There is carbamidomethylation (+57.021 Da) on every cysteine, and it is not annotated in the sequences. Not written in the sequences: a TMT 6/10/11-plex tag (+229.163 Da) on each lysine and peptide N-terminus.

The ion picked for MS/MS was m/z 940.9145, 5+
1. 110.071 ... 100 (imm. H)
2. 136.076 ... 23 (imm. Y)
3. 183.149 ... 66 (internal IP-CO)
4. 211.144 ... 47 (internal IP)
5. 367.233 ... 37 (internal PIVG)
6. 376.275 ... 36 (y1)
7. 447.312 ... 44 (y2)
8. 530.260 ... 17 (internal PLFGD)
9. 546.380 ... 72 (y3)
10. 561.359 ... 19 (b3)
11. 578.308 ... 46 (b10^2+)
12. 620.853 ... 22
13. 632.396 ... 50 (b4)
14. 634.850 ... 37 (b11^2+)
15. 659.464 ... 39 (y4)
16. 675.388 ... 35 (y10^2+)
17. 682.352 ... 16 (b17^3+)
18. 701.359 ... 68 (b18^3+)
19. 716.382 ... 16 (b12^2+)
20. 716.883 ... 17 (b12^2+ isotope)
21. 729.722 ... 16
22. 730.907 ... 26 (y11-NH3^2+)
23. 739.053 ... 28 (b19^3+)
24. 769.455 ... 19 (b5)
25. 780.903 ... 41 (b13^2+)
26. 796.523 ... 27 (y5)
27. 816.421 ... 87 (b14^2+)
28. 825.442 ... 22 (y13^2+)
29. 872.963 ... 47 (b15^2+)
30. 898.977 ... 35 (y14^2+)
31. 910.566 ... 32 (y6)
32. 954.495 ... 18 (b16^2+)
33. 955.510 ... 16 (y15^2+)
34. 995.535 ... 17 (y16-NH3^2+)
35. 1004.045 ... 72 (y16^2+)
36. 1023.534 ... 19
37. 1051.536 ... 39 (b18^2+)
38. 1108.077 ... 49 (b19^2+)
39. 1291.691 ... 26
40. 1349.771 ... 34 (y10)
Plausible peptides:
- AFIAHGGTNGIYEAIYHGIPIVGIPLFGDQPDNINHIVAK (0.99)
Chemical formula: C213[13C]8H337N53[15N]2O58 | Precursor error: +0.9 ppm | Bonds covered: 24 of 39 | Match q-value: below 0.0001 | Source protein: UDP-glucuronosyltransferase (Ugt2b1, Q8R084) | Precursor neutral mass: 4699.536 Da

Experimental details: Source organism: Mus musculus. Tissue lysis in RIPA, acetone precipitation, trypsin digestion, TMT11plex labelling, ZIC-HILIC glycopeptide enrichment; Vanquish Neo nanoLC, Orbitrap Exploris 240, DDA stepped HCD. The sample: strain: C57BL/6N; sex: male and female mixed in TMT set. Cleaved with trypsin. Spectra were recorded on Orbitrap Exploris 240 using HCD fragmentation.